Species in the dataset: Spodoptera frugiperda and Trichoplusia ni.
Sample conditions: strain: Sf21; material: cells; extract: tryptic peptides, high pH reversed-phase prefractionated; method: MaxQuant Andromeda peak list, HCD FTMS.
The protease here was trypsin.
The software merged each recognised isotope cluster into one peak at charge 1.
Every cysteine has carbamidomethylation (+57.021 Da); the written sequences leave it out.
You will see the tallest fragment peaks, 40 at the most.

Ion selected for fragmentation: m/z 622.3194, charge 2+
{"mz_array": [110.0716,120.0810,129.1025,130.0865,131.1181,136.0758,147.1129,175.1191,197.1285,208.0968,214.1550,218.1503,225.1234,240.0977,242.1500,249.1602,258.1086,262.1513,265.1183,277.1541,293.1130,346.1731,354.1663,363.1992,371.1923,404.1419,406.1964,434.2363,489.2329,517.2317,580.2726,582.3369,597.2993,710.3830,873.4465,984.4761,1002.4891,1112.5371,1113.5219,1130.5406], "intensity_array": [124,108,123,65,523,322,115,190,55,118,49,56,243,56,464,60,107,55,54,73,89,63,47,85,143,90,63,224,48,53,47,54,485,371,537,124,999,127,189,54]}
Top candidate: LQEYLYATSR
ID confidence: high, 99%
Runners-up: nothing close
Formula: C56H86N14O18; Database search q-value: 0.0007
Interpreted peaks: y1 +R 175.12; y2 +S 262.15; y3 +T 363.20; y4 +A 434.24; y5 +Y 597.30; y6 +L 710.38; y7 +Y 873.45; y8 +E 1002.49; y9 +Q 1130.54; b2 +LQ 242.15; b3 +E 371.19; y3-NH3 346.17; y5-NH3 580.27; y8-H2O 984.48; y9-H2O 1112.54; y9-NH3 1113.52; b2-NH3 225.12; b3-NH3 354.17; b4-NH3 517.23; a2 214.16; QE-H2O internal 240.10; YL-CO internal 249.16; QE internal 258.11; EY-CO internal 265.12; YL internal 277.15; EY internal 293.11; EYL internal 406.20; imm Y 136.08